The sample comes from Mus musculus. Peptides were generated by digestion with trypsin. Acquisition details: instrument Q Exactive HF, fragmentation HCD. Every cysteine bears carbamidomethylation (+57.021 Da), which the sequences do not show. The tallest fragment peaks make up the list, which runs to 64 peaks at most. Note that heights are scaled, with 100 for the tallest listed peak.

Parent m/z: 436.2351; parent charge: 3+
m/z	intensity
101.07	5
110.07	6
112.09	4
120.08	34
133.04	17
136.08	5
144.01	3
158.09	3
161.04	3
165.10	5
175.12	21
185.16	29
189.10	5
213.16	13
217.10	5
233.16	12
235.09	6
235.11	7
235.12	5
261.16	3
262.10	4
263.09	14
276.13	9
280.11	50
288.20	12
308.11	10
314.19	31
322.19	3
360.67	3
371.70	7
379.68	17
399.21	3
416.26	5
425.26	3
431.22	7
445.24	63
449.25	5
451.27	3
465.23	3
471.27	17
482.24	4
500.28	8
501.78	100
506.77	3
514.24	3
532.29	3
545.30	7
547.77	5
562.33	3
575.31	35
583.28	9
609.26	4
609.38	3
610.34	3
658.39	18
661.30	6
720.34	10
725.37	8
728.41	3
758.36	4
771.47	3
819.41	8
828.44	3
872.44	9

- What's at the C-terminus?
  R, that is, arginine.

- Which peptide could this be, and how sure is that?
  VLFQVHTGYSR
Confidence: 99%

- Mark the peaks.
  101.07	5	immonium Q
110.07	6	immonium H
112.09	4	immonium R-NH3
120.08	34	immonium F
133.04	17	n/a
136.08	5	immonium Y
144.01	3	n/a
158.09	3	y1-NH3
161.04	3	n/a
165.10	5	n/a
175.12	21	y1
185.16	29	a2
189.10	5	n/a
213.16	13	b2
217.10	5	n/a
233.16	12	n/a
235.09	6	n/a
235.11	7	n/a
235.12	5	n/a
261.16	3	n/a
262.10	4	n/a
263.09	14	n/a
276.13	9	n/a
280.11	50	n/a
288.20	12	n/a
308.11	10	n/a
314.19	31	n/a
322.19	3	n/a
360.67	3	y6^2
371.70	7	n/a
379.68	17	n/a
399.21	3	n/a
416.26	5	n/a
425.26	3	n/a
431.22	7	n/a
445.24	63	n/a
449.25	5	n/a
451.27	3	n/a
465.23	3	y8-H2O^2
471.27	17	n/a
482.24	4	y4
500.28	8	n/a
501.78	100	n/a
506.77	3	n/a
514.24	3	n/a
532.29	3	n/a
545.30	7	n/a
547.77	5	y9^2
562.33	3	n/a
575.31	35	n/a
583.28	9	y5
609.26	4	n/a
609.38	3	n/a
610.34	3	n/a
658.39	18	n/a
661.30	6	n/a
720.34	10	y6
725.37	8	n/a
728.41	3	n/a
758.36	4	n/a
771.47	3	n/a
819.41	8	y7
828.44	3	n/a
872.44	9	n/a

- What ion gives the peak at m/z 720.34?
  The peak at m/z 720.34 belongs to y6, i.e. the last 6 residues (HTGYSR), charge 1+.

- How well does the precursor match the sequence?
  A theoretical m/z of 436.2349 puts the error at +0.4 ppm.

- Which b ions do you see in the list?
  b2.